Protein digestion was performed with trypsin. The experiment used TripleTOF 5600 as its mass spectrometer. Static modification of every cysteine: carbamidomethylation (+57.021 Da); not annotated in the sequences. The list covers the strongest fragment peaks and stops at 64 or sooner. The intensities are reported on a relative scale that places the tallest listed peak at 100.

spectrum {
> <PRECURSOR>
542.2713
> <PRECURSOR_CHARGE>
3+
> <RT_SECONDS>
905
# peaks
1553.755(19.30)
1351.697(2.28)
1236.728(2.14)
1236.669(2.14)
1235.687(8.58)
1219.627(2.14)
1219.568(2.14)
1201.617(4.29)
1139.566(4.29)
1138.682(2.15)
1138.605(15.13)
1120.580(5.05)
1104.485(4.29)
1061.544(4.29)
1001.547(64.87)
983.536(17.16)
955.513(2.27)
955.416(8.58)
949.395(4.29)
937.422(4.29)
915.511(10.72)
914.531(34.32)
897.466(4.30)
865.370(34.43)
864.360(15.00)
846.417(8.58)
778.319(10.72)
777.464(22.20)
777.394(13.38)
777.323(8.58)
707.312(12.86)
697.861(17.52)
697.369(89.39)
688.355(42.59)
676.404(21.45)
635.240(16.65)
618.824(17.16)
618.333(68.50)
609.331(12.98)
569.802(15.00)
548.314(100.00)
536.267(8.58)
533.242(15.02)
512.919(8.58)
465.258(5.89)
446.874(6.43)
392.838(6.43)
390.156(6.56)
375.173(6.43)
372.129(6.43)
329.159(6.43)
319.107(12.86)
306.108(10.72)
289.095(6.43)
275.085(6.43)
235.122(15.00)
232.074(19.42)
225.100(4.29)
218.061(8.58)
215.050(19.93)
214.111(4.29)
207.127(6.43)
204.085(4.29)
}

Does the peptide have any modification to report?
No, there is none to report.

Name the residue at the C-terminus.
Arginine (R)

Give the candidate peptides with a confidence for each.
ACGTPHSHTKPYIR
Estimated probability: 0.99

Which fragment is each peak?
{"y4": 548.31, "y5": 676.40, "y6": 777.46, "y7": 914.53, "y8": 1001.55, "y9": 1138.61, "y9²⁺": 569.80, "y10": 1235.69, "y10²⁺": 618.33, "y12²⁺": 697.37, "y13": 1553.76, "y13²⁺": 777.39, "b2": 232.07, "b3": 289.10, "b9": 949.40, "y8-H2O": 983.54, "y9-H2O": 1120.58, "y10-H2O²⁺": 609.33, "y12-H2O²⁺": 688.36, "b4-H2O": 372.13, "p-H2O³⁺": 536.27, "int CGT": 319.11}

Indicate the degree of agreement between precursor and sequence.
The m/z should be 542.2719 in theory, so the error is -1.2 ppm.

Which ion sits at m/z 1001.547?
m/z 1001.547 represents y8, namely the last 8 residues (SHTKPYIR), charge 1+.

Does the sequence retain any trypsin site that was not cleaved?
No.